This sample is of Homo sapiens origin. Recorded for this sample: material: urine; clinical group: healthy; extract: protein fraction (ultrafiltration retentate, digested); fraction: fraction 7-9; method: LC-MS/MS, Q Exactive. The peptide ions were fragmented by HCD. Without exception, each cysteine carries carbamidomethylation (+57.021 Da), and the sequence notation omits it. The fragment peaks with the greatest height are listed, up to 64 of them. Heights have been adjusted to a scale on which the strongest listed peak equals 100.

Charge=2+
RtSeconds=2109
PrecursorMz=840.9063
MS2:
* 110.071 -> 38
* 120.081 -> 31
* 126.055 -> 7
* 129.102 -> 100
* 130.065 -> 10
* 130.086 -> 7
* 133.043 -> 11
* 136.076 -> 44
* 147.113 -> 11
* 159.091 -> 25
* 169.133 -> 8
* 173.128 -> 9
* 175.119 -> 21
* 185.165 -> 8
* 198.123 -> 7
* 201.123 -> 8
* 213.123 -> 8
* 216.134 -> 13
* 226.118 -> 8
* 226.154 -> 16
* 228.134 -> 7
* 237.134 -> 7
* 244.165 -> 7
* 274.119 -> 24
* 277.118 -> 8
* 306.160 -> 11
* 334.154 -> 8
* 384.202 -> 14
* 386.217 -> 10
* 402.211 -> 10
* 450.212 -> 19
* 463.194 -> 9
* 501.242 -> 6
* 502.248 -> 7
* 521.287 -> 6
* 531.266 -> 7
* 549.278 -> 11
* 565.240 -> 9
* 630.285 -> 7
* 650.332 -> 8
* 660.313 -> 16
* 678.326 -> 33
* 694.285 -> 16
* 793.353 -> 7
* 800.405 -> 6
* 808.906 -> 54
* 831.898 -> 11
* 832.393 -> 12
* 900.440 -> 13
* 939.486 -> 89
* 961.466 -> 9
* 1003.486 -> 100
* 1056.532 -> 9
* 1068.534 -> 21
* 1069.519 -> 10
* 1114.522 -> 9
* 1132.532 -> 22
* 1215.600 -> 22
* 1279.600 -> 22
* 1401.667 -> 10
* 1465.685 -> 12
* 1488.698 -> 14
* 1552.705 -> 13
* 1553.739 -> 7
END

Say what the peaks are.
175.119 y_1 +R
450.212 y_3 +M[Oxidation]Q
565.240 y_4 +D
694.285 y_5 +E
793.353 y_6 +V
1003.486 y_8 +PL
502.248 y_8++
1132.532 y_9 +E
1279.600 y_10 +F
1465.685 y_11 +W
1552.705 y_12 +S
216.134 b_2 +KS
402.211 b_3 +W
549.278 b_4 +F
678.326 b_5 +E
386.217 y_3-CH4SO
501.242 y_4-CH4SO
630.285 y_5-CH4SO
939.486 y_8-CH4SO
1068.534 y_9-CH4SO
1114.522 y_9-H2O
1215.600 y_10-CH4SO
198.123 b_2-H2O
384.202 b_3-H2O
531.266 b_4-H2O
660.313 b_5-H2O
1488.698 b_12-H2O
521.287 a_4
650.332 a_5
808.906 prec-CH4SO++
831.898 prec-H2O++
832.393 prec-NH3++
274.119 int. SW
277.118 int. FE
306.160 int. WF-CO
334.154 int. WF
463.194 int. WFE
120.081 imm(F)
159.091 imm(W)

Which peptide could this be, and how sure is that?
KSWFEPLVEDM[Oxidation]QR
How sure: secure

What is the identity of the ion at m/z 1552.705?
The m/z 1552.705 peak is y_12, meaning the last 12 residues (SWFEPLVEDMQR), charge 1+.